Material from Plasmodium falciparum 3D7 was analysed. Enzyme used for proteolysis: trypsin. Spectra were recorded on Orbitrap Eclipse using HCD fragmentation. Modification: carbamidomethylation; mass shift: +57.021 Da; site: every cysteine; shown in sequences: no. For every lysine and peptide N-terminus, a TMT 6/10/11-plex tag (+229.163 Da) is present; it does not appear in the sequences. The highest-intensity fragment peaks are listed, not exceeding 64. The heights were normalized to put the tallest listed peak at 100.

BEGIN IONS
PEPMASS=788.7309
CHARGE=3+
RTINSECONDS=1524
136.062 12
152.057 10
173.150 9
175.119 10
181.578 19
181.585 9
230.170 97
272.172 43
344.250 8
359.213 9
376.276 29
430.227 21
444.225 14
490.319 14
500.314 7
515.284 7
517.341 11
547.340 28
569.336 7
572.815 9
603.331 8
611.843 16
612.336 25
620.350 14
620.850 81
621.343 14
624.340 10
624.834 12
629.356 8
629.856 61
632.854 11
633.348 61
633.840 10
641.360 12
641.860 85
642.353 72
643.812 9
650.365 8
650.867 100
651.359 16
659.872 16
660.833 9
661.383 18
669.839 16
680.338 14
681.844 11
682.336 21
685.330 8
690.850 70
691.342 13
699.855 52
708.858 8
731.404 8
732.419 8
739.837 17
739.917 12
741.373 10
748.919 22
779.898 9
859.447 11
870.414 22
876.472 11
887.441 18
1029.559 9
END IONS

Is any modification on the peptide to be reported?
None to report.

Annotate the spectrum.
230.170 intact tag; 359.213 b1; 376.276 y1; 430.227 y7-NH3++; 444.225 b5++; 490.319 y2; 547.340 y3; 612.336 b3-NH3; 629.356 b3; 643.812 b10++; 661.383 y4; 681.844 y13-H2O++; 682.336 y13-NH3++; 685.330 b11-H2O++; 690.850 y13++; 732.419 y5; 741.373 b4-NH3; 859.447 y7-NH3; 870.414 b5-NH3; 876.472 y7; 887.441 b5

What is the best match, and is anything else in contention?
ENREEPGTSGTTSGANGNK
Confidence in the match: firm

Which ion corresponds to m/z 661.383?
m/z 661.383 is assigned as y4, that is, the last 4 residues (NGNK), charge 1+.

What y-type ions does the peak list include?
y1, y2, y3, y4, y5, y7 and y13.

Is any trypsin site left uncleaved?
1: after R3.